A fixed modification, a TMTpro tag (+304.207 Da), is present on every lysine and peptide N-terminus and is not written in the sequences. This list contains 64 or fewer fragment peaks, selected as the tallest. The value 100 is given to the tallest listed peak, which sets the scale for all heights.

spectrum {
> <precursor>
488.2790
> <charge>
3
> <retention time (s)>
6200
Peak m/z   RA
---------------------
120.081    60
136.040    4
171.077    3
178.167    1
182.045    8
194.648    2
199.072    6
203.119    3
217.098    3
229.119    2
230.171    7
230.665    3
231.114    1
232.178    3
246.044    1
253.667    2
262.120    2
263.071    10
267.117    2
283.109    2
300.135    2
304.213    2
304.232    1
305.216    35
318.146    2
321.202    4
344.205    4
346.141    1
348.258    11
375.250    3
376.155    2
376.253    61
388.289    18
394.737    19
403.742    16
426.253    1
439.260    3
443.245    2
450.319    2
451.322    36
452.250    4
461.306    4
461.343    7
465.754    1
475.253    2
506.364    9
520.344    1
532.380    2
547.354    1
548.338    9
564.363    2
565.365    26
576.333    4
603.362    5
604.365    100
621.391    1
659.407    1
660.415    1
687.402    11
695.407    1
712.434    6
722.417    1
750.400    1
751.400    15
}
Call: AIDM[Oxidation]FNK
Match probability: 99%
Next best: none
PTMs: oxidation on M4
Theoretical neutral mass: 1461.8147 Da
Error: +0.3 ppm
Matched intensity: 70%
Backbone bonds with an ion: 5 of 6
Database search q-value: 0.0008
Measured neutral mass: 1461.815 Da
Residues the ladder does not order: I2-D3
Peaks accounted for:
y1 +K	451.32
y2 +N	565.37
y3 +F	712.43
b1 +A	376.25
b3 +ID	604.37
b4 +M[Oxidation]	751.40
y2-H2O	547.35
y2-NH3	548.34
y3-NH3	695.41
b4-CH4SO	687.40
a1	348.26
a2	461.34
ID internal	229.12
FN internal	262.12
DM[Oxidation] internal	263.07
IDM[Oxidation] internal	376.16
imm. F	120.08
tag ion	305.22

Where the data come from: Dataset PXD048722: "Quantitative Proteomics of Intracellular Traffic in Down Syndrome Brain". The biological material was derived from Mus musculus. Experimental condition: strain: Ts65Dn x B6C3F1 offspring; material: cerebral cortex synaptic fraction; extract: Triton-insoluble synaptic fraction. The digesting enzyme was trypsin. Analysis was carried out on Orbitrap Fusion.